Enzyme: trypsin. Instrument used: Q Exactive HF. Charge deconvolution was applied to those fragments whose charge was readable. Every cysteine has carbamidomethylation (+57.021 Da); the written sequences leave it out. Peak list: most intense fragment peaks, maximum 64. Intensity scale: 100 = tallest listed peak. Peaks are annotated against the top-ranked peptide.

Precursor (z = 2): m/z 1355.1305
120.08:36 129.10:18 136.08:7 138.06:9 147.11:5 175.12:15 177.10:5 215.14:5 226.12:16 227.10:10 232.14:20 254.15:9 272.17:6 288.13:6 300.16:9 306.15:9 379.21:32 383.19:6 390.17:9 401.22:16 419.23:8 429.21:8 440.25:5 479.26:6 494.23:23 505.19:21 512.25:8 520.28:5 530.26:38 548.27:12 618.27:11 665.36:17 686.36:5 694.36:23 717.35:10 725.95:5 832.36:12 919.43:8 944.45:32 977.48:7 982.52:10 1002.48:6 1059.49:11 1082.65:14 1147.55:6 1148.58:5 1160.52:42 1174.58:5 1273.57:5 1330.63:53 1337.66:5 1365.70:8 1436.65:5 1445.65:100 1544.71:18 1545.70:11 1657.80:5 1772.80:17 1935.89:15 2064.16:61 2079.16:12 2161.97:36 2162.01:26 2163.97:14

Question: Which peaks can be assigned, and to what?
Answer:
mz,ion
175.12,y1+
232.14,y2+
379.21,y3+
494.23,y4+
694.36,y6+
944.45,y8+
1160.52,y10+
1330.63,y12+
1445.65,y13+
1544.71,y14+
1657.80,y15+
1935.89,y17+
2161.97,y19+
300.16,b3+
548.27,b5+
1436.65,b13+
429.21,b4-H2O+
530.26,b5-H2O+
919.43,b8-H2O+
215.14,a2+
520.28,a5+
227.10,int(PE)
288.13,int(GFT-H2O)
306.15,int(GFT)
419.23,int(LGFT)
505.19,int(PEYD)
618.27,int(PEYDL)
717.35,int(PEYDLV)
120.08,immonium F
136.08,immonium Y

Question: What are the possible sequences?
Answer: ELGFTPEYDLVDGLTDSYSLDFGR
Estimated confidence: 99%
Lower-ranked matches: -

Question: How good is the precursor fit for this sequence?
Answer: Calc. m/z 1355.1320, error -1.1 ppm.

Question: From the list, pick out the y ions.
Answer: y1, y2, y3, y4, y6, y8, y10, y12, y13, y14, y15, y17 and y19.

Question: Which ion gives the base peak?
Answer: What appears at m/z 1445.65 is y13+, namely the last 13 residues (DGLTDSYSLDFGR), charge 1+.